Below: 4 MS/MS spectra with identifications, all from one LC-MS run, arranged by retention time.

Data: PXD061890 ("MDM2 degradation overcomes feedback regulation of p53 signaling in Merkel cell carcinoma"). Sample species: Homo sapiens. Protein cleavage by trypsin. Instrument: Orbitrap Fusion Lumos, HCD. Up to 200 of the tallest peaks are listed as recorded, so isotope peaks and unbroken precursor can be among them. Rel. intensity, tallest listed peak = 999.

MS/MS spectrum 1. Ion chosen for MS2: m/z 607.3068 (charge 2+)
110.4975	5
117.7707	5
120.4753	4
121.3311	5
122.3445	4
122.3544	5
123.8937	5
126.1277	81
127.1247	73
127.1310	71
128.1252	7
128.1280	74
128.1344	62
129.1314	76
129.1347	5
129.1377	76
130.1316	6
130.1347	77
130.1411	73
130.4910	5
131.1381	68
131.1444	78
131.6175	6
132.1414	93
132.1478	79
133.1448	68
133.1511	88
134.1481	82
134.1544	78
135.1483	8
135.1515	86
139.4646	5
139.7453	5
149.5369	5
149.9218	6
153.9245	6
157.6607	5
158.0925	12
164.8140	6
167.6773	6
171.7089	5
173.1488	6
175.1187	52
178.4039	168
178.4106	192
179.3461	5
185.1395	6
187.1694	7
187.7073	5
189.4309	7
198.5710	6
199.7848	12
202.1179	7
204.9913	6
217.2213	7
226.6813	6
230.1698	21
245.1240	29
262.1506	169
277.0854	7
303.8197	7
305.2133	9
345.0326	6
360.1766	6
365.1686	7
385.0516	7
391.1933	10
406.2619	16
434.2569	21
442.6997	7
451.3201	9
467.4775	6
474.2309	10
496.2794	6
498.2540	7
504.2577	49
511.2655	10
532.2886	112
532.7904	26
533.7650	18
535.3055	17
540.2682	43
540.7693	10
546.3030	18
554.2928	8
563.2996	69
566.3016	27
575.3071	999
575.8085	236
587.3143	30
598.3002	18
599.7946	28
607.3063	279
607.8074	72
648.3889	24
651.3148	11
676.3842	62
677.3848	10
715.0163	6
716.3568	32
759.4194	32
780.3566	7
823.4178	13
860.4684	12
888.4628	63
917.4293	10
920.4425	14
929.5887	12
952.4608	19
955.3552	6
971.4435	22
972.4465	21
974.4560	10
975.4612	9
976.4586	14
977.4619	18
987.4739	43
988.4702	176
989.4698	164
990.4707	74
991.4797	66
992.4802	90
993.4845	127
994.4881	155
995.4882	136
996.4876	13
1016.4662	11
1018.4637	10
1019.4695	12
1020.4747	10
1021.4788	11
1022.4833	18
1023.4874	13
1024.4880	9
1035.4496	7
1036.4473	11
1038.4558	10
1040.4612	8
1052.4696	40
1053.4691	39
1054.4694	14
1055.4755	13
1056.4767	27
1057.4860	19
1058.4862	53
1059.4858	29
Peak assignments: y1 +R 175.1187 | y2 +S 262.1506 | y3 +E 391.1933 | y5 +LM[Oxidation] 651.3148 | y6 +E 780.3566 | b1 +[TMTpro]-E 434.2569 | b2 +E 563.2996 | b3 +L 676.3842 | b4 +M[Oxidation] 823.4178 | b5 +E 952.4608 | y1-NH3 158.0925 | y2-NH3 245.1240 | y4-CH4SO 474.2309 | y5-CH4SO 587.3143 | y6-CH4SO 716.3568 | b4-CH4SO 759.4194 | b5-CH4SO 888.4628 | b6-H2O 1021.4788 | a1 406.2619 | a2 535.3055 | a3 648.3889 | precursor-CH4SO 2+ 575.3071 | precursor-H2O 2+ 598.3002 | precursor 2+ 607.3063 | intact tag 305.2133 | reporter 126.1277 | reporter 127.1247 | reporter 127.1310 | reporter 128.1252 | reporter 128.1280 | reporter 128.1344 | reporter 129.1314 | reporter 129.1347 | reporter 129.1377 | reporter 130.1316 | reporter 130.1347 | reporter 130.1411 | reporter 131.1381 | reporter 131.1444 | reporter 132.1414 | reporter 132.1478 | reporter 133.1448 | reporter 133.1511 | reporter 134.1481 | reporter 134.1544 | reporter 135.1483 | reporter 135.1515 | precursor-CH4SO 2+ iso1 575.8085 | precursor 2+ iso1 607.8074 | b3 iso1 677.3848
Sequences that fit: {"[TMTpro]-EELM[Oxidation]ESR": 0.99}
Monoisotopic mass: 1212.5981 Da
Species: Homo sapiens

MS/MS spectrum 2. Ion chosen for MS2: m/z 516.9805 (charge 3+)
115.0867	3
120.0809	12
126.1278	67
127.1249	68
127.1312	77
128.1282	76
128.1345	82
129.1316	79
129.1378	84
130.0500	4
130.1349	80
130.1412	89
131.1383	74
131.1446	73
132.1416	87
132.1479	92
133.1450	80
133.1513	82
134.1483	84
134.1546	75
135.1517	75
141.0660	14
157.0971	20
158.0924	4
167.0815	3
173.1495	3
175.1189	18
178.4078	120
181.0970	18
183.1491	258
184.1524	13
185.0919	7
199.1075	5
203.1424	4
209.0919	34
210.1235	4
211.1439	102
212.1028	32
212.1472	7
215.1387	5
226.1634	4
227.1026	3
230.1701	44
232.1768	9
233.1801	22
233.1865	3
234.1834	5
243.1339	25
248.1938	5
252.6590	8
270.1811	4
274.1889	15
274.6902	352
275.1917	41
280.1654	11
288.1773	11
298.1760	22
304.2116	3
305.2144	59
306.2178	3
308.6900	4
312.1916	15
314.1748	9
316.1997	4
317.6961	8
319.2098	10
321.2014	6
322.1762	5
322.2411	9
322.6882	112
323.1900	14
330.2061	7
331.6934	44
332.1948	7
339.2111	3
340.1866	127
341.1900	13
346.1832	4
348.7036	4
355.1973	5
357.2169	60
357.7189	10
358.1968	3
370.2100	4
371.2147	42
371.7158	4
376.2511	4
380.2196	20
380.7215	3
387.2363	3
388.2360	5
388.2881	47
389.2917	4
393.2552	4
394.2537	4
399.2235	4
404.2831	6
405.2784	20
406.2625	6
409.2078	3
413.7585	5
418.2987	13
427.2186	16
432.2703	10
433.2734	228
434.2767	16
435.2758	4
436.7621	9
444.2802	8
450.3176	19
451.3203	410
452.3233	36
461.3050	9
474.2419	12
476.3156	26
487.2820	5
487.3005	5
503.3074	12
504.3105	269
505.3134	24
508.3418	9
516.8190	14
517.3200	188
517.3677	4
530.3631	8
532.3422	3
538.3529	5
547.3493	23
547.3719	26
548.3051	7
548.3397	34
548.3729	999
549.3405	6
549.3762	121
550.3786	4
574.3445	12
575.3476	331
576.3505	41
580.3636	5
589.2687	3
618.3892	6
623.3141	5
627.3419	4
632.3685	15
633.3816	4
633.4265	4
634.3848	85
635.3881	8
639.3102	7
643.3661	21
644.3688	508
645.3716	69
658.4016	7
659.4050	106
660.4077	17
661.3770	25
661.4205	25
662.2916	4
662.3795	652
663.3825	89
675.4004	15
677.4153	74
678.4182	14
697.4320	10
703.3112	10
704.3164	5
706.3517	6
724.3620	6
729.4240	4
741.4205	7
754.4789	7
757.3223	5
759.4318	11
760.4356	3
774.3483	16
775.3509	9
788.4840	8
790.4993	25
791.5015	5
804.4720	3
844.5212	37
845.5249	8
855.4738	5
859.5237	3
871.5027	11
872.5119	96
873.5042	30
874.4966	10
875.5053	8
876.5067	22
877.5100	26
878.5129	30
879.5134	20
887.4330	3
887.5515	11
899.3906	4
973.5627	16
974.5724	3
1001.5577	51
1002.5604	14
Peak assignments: y1 +K[TMTpro] 451.3203 | y1 2+ 226.1634 | y2 +P 548.3729 | y2 2+ 274.6902 | y3 +E 677.4153 | y3 2+ 339.2111 | y4 +L 790.4993 | y5 +P 887.5515 | y5 2+ 444.2802 | b1 +[TMTpro]-Q 433.2734 | b2 +A 504.3105 | b3 +A 575.3476 | b4 +S 662.3795 | b5 +P 759.4318 | b6 +L 872.5119 | b7 +E 1001.5577 | y2-H2O 530.3631 | y3-H2O 659.4050 | y3-H2O 2+ 330.2061 | y4-NH3 2+ 387.2363 | b2-NH3 487.2820 | b4-H2O 644.3688 | b5-H2O 741.4205 | a1 405.2784 | a2 476.3156 | a3 547.3493 | a4 634.3848 | a6 844.5212 | a7 973.5627 | int SP-CO 157.0971 | int SP-H2O 167.0815 | int PL-CO 183.1491 | int SP 185.0919 | int EP-CO 199.1075 | int EP-H2O 209.0919 | int PL 211.1439 | int LE-CO 215.1387 | int EP 227.1026 | int LE 243.1339 | int SPL-H2O 280.1654 | int SPL 298.1760 | int PLE-H2O 322.1762 | int PLE 340.1866 | int SPLE 427.2186 | intact tag 305.2144 | reporter 126.1278 | reporter 127.1249 | reporter 127.1312 | reporter 128.1282 | reporter 128.1345 | reporter 129.1316 | reporter 129.1378 | reporter 130.1349 | reporter 130.1412 | reporter 131.1383 | reporter 131.1446 | reporter 132.1416 | reporter 132.1479 | reporter 133.1450 | reporter 133.1513 | reporter 134.1483 | reporter 134.1546 | reporter 135.1517 | int PL-CO iso1 184.1524 | int PL iso1 212.1472 | y2 2+ iso1 275.1917 | intact tag iso1 306.2178 | int PLE iso1 341.1900 | b1 iso1 434.2767 | b1 iso2 435.2758 | y1 iso1 452.3233 | b2 iso1 505.3134 | y2 iso1 549.3762 | y2 iso2 550.3786 | b3 iso1 576.3505 | a4 iso1 635.3881 | b4-H2O iso1 645.3716 | y3-H2O iso1 660.4077 | b4 iso1 663.3825 | y3 iso1 678.4182 | b5 iso1 760.4356 | y4 iso1 791.5015 | a6 iso1 845.5249 | a7 iso1 974.5724 | b7 iso1 1002.5604
Sequences that fit: {"[TMTpro]-QAASPLEPK[TMTpro]": 0.99}
Monoisotopic mass: 1547.9168 Da
Species: Homo sapiens

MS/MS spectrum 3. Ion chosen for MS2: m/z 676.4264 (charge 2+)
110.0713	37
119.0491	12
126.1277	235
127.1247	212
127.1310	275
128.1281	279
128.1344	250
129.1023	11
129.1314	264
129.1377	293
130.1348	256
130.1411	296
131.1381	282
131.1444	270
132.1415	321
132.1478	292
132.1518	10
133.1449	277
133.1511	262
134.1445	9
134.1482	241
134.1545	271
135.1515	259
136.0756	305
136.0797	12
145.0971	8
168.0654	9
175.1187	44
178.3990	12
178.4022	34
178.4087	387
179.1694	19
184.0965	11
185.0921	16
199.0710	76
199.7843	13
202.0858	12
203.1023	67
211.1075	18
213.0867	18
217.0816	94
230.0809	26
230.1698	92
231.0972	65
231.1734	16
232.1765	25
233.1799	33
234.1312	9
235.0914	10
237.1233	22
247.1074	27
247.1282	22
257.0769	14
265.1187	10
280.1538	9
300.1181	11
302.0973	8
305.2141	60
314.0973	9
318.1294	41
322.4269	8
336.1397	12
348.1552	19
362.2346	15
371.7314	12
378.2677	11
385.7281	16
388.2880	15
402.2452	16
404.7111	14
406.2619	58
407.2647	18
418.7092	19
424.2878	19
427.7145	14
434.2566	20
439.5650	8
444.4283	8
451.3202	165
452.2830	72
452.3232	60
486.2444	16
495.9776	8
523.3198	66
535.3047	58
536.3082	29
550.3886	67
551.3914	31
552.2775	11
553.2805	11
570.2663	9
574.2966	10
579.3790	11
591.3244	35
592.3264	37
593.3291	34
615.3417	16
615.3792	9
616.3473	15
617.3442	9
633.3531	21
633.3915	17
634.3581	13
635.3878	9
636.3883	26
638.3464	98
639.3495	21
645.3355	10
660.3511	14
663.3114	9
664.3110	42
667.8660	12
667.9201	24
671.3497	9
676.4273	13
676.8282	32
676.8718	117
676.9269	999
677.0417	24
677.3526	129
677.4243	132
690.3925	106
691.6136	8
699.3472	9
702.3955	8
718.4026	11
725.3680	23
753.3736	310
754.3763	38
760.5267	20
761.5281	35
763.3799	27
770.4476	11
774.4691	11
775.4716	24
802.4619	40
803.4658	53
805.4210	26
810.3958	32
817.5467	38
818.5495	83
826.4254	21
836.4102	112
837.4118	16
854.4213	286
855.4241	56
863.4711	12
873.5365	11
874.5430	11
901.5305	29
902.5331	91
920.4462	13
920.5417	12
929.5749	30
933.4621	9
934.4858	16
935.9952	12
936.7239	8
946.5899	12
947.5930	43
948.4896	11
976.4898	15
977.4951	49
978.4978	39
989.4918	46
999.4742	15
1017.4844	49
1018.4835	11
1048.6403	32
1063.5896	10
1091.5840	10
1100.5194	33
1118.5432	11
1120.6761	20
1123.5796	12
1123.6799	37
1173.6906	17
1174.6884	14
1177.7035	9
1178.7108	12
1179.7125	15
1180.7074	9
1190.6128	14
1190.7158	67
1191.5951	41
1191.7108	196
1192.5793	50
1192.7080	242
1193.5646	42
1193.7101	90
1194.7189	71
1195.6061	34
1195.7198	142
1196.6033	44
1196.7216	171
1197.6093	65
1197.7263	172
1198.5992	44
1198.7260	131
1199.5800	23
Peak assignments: y1 +K[TMTpro] 451.3202 | y2 +V 550.3886 | y4 +PI 760.5267 | y5 +G 817.5467 | y6 +E 946.5899 | b1 +[TMTpro]-T 406.2619 | b2 +E 535.3047 | b3 +G 592.3264 | b5 +PI 802.4619 | b6 +V 901.5305 | a1 378.2677 | a5 774.4691 | a6 873.5365 | precursor 2+ 676.4273 | intact tag 305.2141 | reporter 126.1277 | reporter 127.1247 | reporter 127.1310 | reporter 128.1281 | reporter 128.1344 | reporter 129.1314 | reporter 129.1377 | reporter 130.1348 | reporter 130.1411 | reporter 131.1381 | reporter 131.1444 | reporter 132.1415 | reporter 132.1478 | reporter 132.1518 | reporter 133.1449 | reporter 133.1511 | reporter 134.1445 | reporter 134.1482 | reporter 134.1545 | reporter 135.1515 | b1 iso1 407.2647 | y1 iso1 452.3232 | b2 iso1 536.3082 | y2 iso1 551.3914 | a6 iso1 874.5430
Sequences that fit: {"[TMTpro]-TEGPIVK[TMTpro]": 0.90}
Monoisotopic mass: 1350.8368 Da
Species: Homo sapiens

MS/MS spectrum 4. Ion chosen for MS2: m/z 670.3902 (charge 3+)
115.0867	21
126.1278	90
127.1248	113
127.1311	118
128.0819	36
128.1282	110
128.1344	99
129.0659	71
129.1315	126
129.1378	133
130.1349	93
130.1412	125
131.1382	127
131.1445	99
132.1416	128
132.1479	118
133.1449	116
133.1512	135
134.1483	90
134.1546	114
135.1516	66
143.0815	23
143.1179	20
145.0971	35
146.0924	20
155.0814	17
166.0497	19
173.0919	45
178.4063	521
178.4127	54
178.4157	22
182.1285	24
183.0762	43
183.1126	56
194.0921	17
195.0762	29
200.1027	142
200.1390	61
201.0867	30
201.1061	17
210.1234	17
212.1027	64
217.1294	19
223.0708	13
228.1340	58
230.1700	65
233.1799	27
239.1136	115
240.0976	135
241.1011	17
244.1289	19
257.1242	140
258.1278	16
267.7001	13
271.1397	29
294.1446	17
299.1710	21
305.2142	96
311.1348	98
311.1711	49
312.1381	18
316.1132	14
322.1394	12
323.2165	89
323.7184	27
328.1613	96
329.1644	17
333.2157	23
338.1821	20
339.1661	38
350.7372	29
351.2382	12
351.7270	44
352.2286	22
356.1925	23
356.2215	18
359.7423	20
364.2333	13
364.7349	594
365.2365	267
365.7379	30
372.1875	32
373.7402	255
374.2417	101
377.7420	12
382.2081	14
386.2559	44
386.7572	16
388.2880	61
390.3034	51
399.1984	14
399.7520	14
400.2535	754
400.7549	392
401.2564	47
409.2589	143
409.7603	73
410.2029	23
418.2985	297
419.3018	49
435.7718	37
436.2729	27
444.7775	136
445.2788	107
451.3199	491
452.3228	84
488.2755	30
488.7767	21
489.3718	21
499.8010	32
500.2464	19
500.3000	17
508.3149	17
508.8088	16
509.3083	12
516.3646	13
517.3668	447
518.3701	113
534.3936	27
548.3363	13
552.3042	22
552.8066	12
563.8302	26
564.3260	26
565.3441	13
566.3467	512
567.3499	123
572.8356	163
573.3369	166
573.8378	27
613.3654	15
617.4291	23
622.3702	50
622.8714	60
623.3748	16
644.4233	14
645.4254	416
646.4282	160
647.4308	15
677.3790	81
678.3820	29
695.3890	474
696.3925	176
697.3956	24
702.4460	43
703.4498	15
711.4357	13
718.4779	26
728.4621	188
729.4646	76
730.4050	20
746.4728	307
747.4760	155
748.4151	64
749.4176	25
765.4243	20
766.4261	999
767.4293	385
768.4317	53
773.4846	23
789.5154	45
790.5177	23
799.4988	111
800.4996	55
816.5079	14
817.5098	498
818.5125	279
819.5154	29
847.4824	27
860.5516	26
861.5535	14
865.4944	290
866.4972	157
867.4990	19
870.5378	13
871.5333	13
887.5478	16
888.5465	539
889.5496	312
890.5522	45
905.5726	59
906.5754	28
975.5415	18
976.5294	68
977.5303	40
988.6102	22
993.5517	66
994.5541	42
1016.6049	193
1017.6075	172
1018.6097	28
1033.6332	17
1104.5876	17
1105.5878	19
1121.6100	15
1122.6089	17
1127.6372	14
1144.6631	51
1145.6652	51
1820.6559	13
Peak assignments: y1 +K[TMTpro] 451.3199 | y2 +D 566.3467 | y3 +E 695.3890 | y4 +A 766.4261 | y5 +V 865.4944 | y6 +Q 993.5517 | y7 +Q 1121.6100 | b1 +[TMTpro]-L 418.2985 | b2 +V 517.3668 | b3 +Q 645.4254 | b4 +T 746.4728 | b5 +A 817.5098 | b6 +A 888.5465 | b7 +Q 1016.6049 | b8 +Q 1144.6631 | y2-H2O 548.3363 | y3-H2O 677.3790 | y4-H2O 748.4151 | y5-H2O 847.4824 | y6-H2O 975.5415 | y6-NH3 976.5294 | y6-H2O 2+ 488.2755 | y7-NH3 1104.5876 | y7-H2O 2+ 552.3042 | b4-H2O 728.4621 | b5-H2O 799.4988 | b6-H2O 870.5378 | b8-NH3 1127.6372 | a1 390.3034 | a2 489.3718 | a3 617.4291 | a4 718.4779 | a5 789.5154 | a6 860.5516 | a7 988.6102 | int AA-CO 115.0867 | int AA 143.0815 | int TA-CO 145.0971 | int TA-H2O 155.0814 | int TA 173.0919 | int AE-H2O 183.0762 | int AQ 200.1027 | int VQ-CO 200.1390 | int AE 201.0867 | int VQ 228.1340 | int TAA 244.1289 | int QQ 257.1242 | int AAQ 271.1397 | int QVA 299.1710 | int AED 316.1132 | int AQQ 328.1613 | int QQV 356.1925 | int QTAA 372.1875 | int AAQQ 399.1984 | intact tag 305.2142 | reporter 126.1278 | reporter 127.1248 | reporter 127.1311 | reporter 128.1282 | reporter 128.1344 | reporter 129.1315 | reporter 129.1378 | reporter 130.1349 | reporter 130.1412 | reporter 131.1382 | reporter 131.1445 | reporter 132.1416 | reporter 132.1479 | reporter 133.1449 | reporter 133.1512 | reporter 134.1483 | reporter 134.1546 | reporter 135.1516 | int AQ iso1 201.1061 | int QQ iso1 258.1278 | int AQQ iso1 329.1644 | b1 iso1 419.3018 | y1 iso1 452.3228 | y6-H2O 2+ iso1 488.7767 | b2 iso1 518.3701 | y7-H2O 2+ iso1 552.8066 | y2 iso1 567.3499 | b3 iso1 646.4282 | b3 iso2 647.4308 | y3-H2O iso1 678.3820 | y3 iso1 696.3925 | y3 iso2 697.3956 | b4-H2O iso1 729.4646 | b4 iso1 747.4760 | y4-H2O iso1 749.4176 | y4 iso1 767.4293 | y4 iso2 768.4317 | a5 iso1 790.5177 | b5-H2O iso1 800.4996 | b5 iso1 818.5125 | b5 iso2 819.5154 | a6 iso1 861.5535 | y5 iso1 866.4972 | y5 iso2 867.4990 | b6-H2O iso1 871.5333 | b6 iso1 889.5496 | b6 iso2 890.5522 | y6-NH3 iso1 977.5303 | y6 iso1 994.5541 | b7 iso1 1017.6075 | b7 iso2 1018.6097 | y7-NH3 iso1 1105.5878 | y7 iso1 1122.6089 | b8 iso1 1145.6652
Sequences that fit: {"[TMTpro]-LVQTAAQQVAEDK[TMTpro]": 0.99}
Monoisotopic mass: 2008.1450 Da
Species: Homo sapiens